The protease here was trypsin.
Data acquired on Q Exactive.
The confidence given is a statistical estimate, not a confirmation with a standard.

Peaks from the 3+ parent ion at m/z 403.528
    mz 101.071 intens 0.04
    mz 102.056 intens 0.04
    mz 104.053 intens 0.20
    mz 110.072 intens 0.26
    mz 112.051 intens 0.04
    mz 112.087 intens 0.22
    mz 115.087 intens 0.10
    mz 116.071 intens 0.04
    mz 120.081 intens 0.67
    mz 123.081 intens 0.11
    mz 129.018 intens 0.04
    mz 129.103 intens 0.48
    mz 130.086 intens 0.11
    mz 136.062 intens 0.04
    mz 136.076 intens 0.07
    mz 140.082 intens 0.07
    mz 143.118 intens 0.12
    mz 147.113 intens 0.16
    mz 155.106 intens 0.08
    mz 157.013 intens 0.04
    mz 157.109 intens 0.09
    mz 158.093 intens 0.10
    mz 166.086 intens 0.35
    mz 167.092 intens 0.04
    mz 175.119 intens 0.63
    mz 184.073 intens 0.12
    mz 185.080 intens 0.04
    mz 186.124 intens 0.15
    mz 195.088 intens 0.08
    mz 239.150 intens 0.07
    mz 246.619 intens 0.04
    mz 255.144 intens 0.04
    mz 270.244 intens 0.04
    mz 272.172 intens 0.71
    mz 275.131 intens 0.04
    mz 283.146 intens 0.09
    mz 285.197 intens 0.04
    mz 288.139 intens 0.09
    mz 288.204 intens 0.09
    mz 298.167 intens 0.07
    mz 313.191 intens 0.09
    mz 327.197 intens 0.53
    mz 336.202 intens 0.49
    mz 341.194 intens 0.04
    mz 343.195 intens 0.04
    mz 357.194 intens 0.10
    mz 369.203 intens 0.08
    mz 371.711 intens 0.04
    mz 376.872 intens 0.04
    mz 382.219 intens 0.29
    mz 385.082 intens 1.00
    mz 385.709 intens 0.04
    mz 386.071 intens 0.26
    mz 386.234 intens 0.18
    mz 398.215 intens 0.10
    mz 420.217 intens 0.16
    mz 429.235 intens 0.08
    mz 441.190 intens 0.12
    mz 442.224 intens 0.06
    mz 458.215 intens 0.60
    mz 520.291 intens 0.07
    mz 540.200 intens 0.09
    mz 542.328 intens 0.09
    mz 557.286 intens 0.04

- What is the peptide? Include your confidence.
  RWDVRGS[Phospho]PR
Posterior probability: 0.99
Next best: none in contention

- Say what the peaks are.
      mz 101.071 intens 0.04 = ?
    mz 102.056 intens 0.04 = ?
    mz 104.053 intens 0.20 = ?
    mz 110.072 intens 0.26 = ?
    mz 112.051 intens 0.04 = ?
    mz 112.087 intens 0.22 = imm R-NH3
    mz 115.087 intens 0.10 = ?
    mz 116.071 intens 0.04 = ?
    mz 120.081 intens 0.67 = ?
    mz 123.081 intens 0.11 = ?
    mz 129.018 intens 0.04 = ?
    mz 129.103 intens 0.48 = ?
    mz 130.086 intens 0.11 = ?
    mz 136.062 intens 0.04 = ?
    mz 136.076 intens 0.07 = ?
    mz 140.082 intens 0.07 = ?
    mz 143.118 intens 0.12 = ?
    mz 147.113 intens 0.16 = ?
    mz 155.106 intens 0.08 = ?
    mz 157.013 intens 0.04 = ?
    mz 157.109 intens 0.09 = y1-H2O
    mz 158.093 intens 0.10 = y1-NH3
    mz 166.086 intens 0.35 = ?
    mz 167.092 intens 0.04 = ?
    mz 175.119 intens 0.63 = y1
    mz 184.073 intens 0.12 = ?
    mz 185.080 intens 0.04 = ?
    mz 186.124 intens 0.15 = ?
    mz 195.088 intens 0.08 = ?
    mz 239.150 intens 0.07 = ?
    mz 246.619 intens 0.04 = ?
    mz 255.144 intens 0.04 = y2-NH3
    mz 270.244 intens 0.04 = ?
    mz 272.172 intens 0.71 = y2
    mz 275.131 intens 0.04 = ?
    mz 283.146 intens 0.09 = ?
    mz 285.197 intens 0.04 = ?
    mz 288.139 intens 0.09 = ?
    mz 288.204 intens 0.09 = ?
    mz 298.167 intens 0.07 = ?
    mz 313.191 intens 0.09 = ?
    mz 327.197 intens 0.53 = y6-H3PO4++
    mz 336.202 intens 0.49 = ?
    mz 341.194 intens 0.04 = y3-H3PO4
    mz 343.195 intens 0.04 = ?
    mz 357.194 intens 0.10 = b5++
    mz 369.203 intens 0.08 = ?
    mz 371.711 intens 0.04 = ?
    mz 376.872 intens 0.04 = ?
    mz 382.219 intens 0.29 = ?
    mz 385.082 intens 1.00 = ?
    mz 385.709 intens 0.04 = b6++
    mz 386.071 intens 0.26 = ?
    mz 386.234 intens 0.18 = ?
    mz 398.215 intens 0.10 = y4-H3PO4
    mz 420.217 intens 0.16 = b7-H3PO4++
    mz 429.235 intens 0.08 = ?
    mz 441.190 intens 0.12 = b3-NH3
    mz 442.224 intens 0.06 = ?
    mz 458.215 intens 0.60 = b3
    mz 520.291 intens 0.07 = ?
    mz 540.200 intens 0.09 = ?
    mz 542.328 intens 0.09 = ?
    mz 557.286 intens 0.04 = b4

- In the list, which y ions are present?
  y1 and y2.

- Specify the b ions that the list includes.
  b3, b4, b5 and b6.

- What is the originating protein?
  RNA binding protein Nrd1 (NCU01695, Q7RY25), residues 424 to 432.